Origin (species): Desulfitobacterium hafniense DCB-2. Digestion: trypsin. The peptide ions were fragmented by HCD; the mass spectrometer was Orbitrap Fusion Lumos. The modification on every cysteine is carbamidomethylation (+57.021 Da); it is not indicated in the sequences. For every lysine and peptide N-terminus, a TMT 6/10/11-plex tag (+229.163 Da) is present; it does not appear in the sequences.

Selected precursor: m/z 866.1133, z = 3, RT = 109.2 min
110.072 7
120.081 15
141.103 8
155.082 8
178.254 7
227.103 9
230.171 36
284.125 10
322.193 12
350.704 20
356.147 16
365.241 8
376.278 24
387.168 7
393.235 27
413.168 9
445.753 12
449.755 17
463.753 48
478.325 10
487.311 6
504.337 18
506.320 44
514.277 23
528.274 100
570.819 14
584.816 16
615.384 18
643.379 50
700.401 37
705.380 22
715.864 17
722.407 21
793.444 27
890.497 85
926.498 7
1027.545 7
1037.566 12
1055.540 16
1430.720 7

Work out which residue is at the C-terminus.
The residue is lysine (K).

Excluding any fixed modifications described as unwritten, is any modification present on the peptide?
Modified: yes (dioxidation on W15).

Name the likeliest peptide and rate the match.
YLHGPEEIFDEFPAW[Dioxidation]QK - 0.90

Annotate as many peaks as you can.
528.274 (b7 2+), 890.497 (y5), 643.379 (b3), 463.753 (b6 2+), 506.320 (b2), 700.401 (b4), 230.171 (whole tag), 793.444 (y4), 393.235 (b1), 376.278 (y1), 705.380 (y3-NH3), 722.407 (y3), 350.704 (b4 2+), 615.384 (a3), 504.337 (y2), 715.864 (b10 2+), 584.816 (b8 2+), 1055.540 (b7), 356.147 (int. PEE), 120.081 (F immonium), 445.753 (y5 2+), 322.193 (b3 2+), 1037.566 (y6), 478.325 (a2), 284.125 (int. GPE), 413.168 (int. GPEE), 227.103 (int. PE), 365.241 (a1), 155.082 (int. GP), 110.072 (H immonium), 387.168 (int. PAW[Dioxidation]), 1430.720 (b10), 1027.545 (a7), 926.498 (b6), 487.311 (y2-NH3)

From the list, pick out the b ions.
b1, b2, b3, b4, b6, b7, b8 and b10.

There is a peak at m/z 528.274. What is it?
Assignment for m/z 528.274: b7 2+, i.e. the first 7 residues (YLHGPEE), charge 2+.

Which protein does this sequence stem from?
Peptidase M29 aminopeptidase II (Dhaf_2902, B8FYK2), residues 67 to 83.